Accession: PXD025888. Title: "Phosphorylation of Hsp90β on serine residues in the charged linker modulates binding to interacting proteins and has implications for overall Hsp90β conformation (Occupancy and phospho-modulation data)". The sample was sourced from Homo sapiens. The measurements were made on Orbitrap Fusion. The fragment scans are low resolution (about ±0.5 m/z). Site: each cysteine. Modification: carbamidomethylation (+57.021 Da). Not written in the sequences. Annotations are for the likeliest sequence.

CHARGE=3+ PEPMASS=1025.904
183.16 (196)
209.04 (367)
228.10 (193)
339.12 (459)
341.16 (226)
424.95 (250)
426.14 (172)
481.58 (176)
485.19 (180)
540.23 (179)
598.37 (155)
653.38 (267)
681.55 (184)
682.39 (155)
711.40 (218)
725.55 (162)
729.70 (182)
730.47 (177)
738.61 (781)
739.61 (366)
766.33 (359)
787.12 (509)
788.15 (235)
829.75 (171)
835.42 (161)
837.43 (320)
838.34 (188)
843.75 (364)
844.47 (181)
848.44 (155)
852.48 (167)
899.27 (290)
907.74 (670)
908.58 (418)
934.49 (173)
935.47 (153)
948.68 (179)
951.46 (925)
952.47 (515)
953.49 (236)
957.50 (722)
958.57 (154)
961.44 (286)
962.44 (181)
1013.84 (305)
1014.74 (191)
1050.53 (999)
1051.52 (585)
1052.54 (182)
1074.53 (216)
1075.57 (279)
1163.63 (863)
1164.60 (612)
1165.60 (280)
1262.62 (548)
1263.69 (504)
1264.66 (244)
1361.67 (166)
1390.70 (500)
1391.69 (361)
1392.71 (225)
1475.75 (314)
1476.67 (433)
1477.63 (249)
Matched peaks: y3+ +GPR(+10.01) 339.12; y4+ +S 426.14; y5+ +N 540.23; y6+ +I 653.38; y7+ +I 766.33; y8+ +A 837.43; y9+ +N 951.46; y10+ +V 1050.53; y11+ +L 1163.63; y12+ +V 1262.62; y13+ +Q 1390.70; b2+ +HA 209.04; b4+ +FE 485.19; b5+ +I 598.37; b6+ +I 711.40; b7+ +H 848.44; b7++ 424.95; b8+ +L 961.44; b9+ +L 1074.53; b12+ +TGE 1361.67; b12++ 681.55; b13+ +N 1475.75; b13++ 738.61; b14++ +P 787.12; b15++ +L 843.75; b17++ +QV 957.50; b18++ +L 1013.84; y9-NH3+ 934.49; b16++ or y25+++ 907.74; y8+ isotope 838.34; y9+ isotope 952.47; b8+ isotope 962.44; y10+ isotope 1051.52; y11+ isotope 1164.60; y12+ isotope 1263.69; y13+ isotope 1391.69
Rank 1: HAFEIIHLLTGENPLQVLVNAIINSGPR(+10.01)
Estimated confidence: firm, 99%
Alternatives: nothing close
Modified residues: a heavy SILAC label on R28
Matched intensity: 70%
Backbone bonds with an ion: 21 of 27
Source protein: Small ribosomal subunit protein uS7 (RPS5, P46782)
Location: 95-122
Species: Homo sapiens
Measured neutral mass: 3074.690 Da